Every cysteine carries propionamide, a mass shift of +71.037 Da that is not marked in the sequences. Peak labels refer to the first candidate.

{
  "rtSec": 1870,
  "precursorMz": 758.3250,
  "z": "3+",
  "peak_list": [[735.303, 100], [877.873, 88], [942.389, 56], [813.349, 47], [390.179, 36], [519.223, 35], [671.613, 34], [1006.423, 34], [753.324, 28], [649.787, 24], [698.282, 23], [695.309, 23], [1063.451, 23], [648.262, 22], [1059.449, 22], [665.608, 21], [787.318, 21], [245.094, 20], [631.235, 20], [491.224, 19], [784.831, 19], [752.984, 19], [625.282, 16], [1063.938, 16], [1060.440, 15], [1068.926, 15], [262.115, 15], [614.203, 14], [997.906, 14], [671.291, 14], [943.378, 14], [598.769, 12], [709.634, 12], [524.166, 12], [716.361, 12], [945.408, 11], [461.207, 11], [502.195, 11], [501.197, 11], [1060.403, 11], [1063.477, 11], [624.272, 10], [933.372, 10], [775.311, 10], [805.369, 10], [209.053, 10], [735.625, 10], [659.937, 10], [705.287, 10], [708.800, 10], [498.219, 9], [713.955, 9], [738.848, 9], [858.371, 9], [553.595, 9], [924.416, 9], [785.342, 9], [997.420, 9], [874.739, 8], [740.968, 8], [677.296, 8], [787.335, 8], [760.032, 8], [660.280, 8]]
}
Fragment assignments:
- 735.303: y_13++
- 877.873: y_16++
- 942.389: y_17++
- 813.349: y_15++
- 390.179: b_3
- 519.223: b_4
- 1006.423: y_18++
- 698.282: y_12-NH3++
- 695.309: y_6
- 1063.451: y_19++
- 648.262: b_5
- 1059.449: y_9
- 787.318: b_7-NH3
- 245.094: b_2-NH3
- 631.235: b_5-NH3
- 491.224: a_4
- 784.831: y_14++
- 1060.440: b_10-NH3
- 262.115: b_2
- 997.906: y_18-NH3++
- 598.769: y_10++
- 945.408: y_8
- 461.207: y_4
- 502.195: b_4-NH3
- 501.197: int(NQEE)
- 624.272: y_5
- 933.372: y_17-H2O++
- 705.287: b_6
- 858.371: y_7
- 997.420: y_18-H2O++
- 677.296: y_6-H2O
First choice: FNQEEGVGDTHNSYAYDGNR (secure, 99%)
Molecular formula: C95H133N29O37
Monoisotopic mass: 2271.9417 Da
Matched intensity: 64%
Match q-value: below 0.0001
Source protein: E3 ubiquitin-protein ligase RNF123 (RNF123, Q5XPI4)

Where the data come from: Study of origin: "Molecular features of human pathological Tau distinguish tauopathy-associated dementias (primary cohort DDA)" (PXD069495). Sampled organism(s): Homo sapiens. The sample: material: cerebral cortex; clinical group: chronic traumatic encephalopathy; extract: sarkosyl-insoluble fraction. The proteins were cleaved with trypsin. Analysis was carried out on timsTOF Pro.